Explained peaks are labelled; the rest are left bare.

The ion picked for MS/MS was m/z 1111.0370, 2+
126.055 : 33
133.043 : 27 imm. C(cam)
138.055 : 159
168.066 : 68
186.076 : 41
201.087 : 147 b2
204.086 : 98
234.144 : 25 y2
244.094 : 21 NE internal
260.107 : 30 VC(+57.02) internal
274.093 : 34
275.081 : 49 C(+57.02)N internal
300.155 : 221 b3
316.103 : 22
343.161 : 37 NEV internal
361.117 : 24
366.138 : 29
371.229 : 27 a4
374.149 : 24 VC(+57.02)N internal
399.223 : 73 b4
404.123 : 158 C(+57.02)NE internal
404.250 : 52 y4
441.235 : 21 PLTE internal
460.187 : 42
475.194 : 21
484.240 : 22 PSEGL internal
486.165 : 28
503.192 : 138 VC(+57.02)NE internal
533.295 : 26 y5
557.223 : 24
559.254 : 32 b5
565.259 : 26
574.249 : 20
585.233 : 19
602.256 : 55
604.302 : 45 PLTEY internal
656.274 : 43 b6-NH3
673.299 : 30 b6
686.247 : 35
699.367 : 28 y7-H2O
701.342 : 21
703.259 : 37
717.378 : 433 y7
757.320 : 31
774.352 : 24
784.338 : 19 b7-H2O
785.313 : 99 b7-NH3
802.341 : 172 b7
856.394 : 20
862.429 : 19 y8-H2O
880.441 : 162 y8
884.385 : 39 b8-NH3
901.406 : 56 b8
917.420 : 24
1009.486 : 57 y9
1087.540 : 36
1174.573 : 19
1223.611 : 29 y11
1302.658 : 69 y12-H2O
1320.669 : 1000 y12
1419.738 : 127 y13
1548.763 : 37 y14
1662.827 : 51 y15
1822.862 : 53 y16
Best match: AEVVC(+57.02)NEVPLTEYPSEGLSK (very high)
Calculated mass: 2220.0620 Da | Precursor mass error: -1.2 ppm | Intensity explained: 79% | Backbone bonds with an ion: 14 of 19 | Protein: LRRCT domain-containing protein (LOC127367924, A0A8C4H426) | Residues: 33-52 | Protein's organism: Dicentrarchus labrax | Order not shown by the fragments: A1-E2, L10-T11, P14-S15, G17-L18, S19-K20

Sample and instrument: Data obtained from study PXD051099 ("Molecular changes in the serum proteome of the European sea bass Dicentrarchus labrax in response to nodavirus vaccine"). Sample organism: Dicentrarchus labrax. Sample details: material: blood serum. Digestion protease: trypsin. Note that the instrument was Orbitrap Exploris 480.